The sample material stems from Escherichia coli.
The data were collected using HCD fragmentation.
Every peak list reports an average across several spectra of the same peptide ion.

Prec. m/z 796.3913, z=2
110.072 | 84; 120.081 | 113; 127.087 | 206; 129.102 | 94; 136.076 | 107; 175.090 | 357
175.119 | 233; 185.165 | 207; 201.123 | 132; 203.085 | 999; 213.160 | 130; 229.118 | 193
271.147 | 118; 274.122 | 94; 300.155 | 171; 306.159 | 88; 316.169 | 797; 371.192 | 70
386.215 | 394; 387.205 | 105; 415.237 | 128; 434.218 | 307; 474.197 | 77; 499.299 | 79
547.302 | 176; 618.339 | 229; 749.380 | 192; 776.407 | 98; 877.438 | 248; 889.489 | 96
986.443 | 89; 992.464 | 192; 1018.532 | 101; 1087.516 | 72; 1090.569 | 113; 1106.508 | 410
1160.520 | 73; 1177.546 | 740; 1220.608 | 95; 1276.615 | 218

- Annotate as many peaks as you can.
  175.090 a2+ | 175.119 y1+ | 185.165 internal-LV-CO | 203.085 b2+ | 213.160 internal-LV | 306.159 y2+ | 316.169 b3+ | 415.237 b4+ | 434.218 y4+ | 547.302 y5+ | 618.339 y6+ | 749.380 y7+ | 877.438 y8+ | 992.464 y9+ | 1106.508 y10+ | 1160.520 y11-NH3+ | 1177.546 y11+ | 1276.615 y12+

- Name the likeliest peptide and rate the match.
  #1 AMLVANDQMALGAMR, probability 99%

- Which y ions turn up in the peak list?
  y1, y2, y4, y5, y6, y7, y8, y9, y10, y11 and y12.

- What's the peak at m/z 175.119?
  m/z 175.119 represents y1+, namely the last residue (R), charge 1+.

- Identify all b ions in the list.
  b2, b3 and b4.